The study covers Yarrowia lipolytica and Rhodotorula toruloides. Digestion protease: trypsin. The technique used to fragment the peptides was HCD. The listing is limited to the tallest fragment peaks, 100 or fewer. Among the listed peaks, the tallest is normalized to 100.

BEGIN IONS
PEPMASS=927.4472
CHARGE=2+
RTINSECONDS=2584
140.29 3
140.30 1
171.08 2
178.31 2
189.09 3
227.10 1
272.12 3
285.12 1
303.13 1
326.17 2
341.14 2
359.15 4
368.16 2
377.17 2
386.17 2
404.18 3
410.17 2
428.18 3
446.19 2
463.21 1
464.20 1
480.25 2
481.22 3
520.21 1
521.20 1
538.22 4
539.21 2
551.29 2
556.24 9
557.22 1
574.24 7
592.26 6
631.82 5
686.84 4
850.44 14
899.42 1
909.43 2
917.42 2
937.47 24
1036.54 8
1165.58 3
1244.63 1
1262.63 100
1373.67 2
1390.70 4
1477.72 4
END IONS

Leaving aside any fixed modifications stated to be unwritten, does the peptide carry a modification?
None to report.

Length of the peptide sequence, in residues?
18 residues in total.

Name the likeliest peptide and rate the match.
* TSTSSQPEVSPTTASFAR | almost certain, 99%

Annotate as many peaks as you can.
480.25 [y4] | 551.29 [y5] | 850.44 [y8] | 937.47 [y9] | 1036.54 [y10] | 1165.58 [y11] | 1262.63 [y12] | 631.82 [y12++] | 1390.70 [y13] | 1477.72 [y14] | 189.09 [b2] | 377.17 [b4] | 464.20 [b5] | 592.26 [b6] | 917.42 [b9] | 1244.63 [y12-H2O] | 1373.67 [y13-NH3] | 686.84 [y13-H2O++] | 171.08 [b2-H2O] | 272.12 [b3-H2O] | 359.15 [b4-H2O] | 446.19 [b5-H2O] | 574.24 [b6-H2O] | 227.10 [internal-PE] | 285.12 [internal-SSQ-H2O] | 303.13 [internal-SSQ] | 326.17 [internal-PEV] | 404.18 [internal-TSSQ]

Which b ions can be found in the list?
b2, b4, b5, b6 and b9.

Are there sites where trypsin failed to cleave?
None present.

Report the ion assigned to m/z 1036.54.
The peak at m/z 1036.54 is the ion y10, which here means the last 10 residues (VSPTTASFAR), charge 1+.

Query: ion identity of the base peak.
For m/z 1262.63, the assignment is y12: the last 12 residues (PEVSPTTASFAR), charge 1+.